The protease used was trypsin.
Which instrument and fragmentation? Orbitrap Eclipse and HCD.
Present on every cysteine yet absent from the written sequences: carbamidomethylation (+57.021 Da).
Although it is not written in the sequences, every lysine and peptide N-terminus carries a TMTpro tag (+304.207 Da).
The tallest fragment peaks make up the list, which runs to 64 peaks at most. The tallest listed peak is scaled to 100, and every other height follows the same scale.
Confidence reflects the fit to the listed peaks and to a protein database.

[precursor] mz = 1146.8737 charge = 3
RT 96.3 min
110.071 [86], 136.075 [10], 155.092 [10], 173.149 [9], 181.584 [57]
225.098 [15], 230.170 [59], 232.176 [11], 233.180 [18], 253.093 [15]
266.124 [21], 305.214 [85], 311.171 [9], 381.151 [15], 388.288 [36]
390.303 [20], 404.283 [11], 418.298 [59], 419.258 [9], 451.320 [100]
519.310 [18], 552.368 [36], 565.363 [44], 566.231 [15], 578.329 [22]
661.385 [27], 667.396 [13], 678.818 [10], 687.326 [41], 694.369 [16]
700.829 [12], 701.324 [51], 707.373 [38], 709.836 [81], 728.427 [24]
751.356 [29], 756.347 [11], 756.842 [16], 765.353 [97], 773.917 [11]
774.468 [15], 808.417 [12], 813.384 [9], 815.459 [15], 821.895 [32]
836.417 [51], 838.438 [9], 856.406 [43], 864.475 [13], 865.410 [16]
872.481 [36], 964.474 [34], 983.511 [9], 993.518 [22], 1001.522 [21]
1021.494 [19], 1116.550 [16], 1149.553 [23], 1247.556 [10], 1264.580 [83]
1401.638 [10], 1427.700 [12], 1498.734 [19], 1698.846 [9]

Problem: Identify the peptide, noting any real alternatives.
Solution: LCEEQGQDHQISIAS[+79.9663]LEDEGSYNK
ID confidence: 0.95

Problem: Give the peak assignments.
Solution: 451.320 is y1, 765.353 is b10²⁺, 110.071 is Imm-H, 305.214 is cleaved tag, 1264.580 is b8, 418.298 is b1, 701.324 is b9²⁺, 836.417 is b4, 565.363 is y2, 856.406 is b12-H2O²⁺, 707.373 is b3, 872.481 is y5, 964.474 is b5, 821.895 is b11²⁺, 728.427 is y3, 1149.553 is b7, 578.329 is b2, 266.124 is int HQ, 1001.522 is y6, 390.303 is a1, 1021.494 is b6, 1498.734 is y11-H3PO4, 865.410 is b12²⁺, 1116.550 is y7, 756.842 is b10-NH3²⁺, 253.093 is int DH, 225.098 is int DH-CO, 815.459 is y4, 381.151 is int QDH, 1427.700 is y10-H3PO4, 808.417 is a4, 756.347 is b10-H2O²⁺, 1401.638 is b9, 1247.556 is b8-NH3, 136.075 is Imm-Y, 1698.846 is y13-H3PO4, 813.384 is b11-NH3²⁺, 983.511 is y6-H2O